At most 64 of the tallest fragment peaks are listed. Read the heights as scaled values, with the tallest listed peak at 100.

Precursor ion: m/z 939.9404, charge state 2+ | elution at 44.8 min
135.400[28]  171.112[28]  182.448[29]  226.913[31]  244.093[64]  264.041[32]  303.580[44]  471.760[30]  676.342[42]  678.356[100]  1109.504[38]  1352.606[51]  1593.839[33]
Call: AVDQLNEQSSEP[+15.9949]NIYR
Chance of being right: 35%
Close rivals: other (65%)
Assignments:
- b2, 171.112
- y5, 678.356
- y9, 1109.504
- y11, 1352.606

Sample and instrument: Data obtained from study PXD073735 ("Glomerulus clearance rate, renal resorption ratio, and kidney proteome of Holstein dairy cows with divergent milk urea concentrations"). Sample origin: Bos taurus. Conditions of this sample: strain: German Holstein; material: kidney cortex and medulla; medium: total mixed ration, 15% crude protein. The digestion used trypsin. Instrument for these spectra: Q Exactive HF.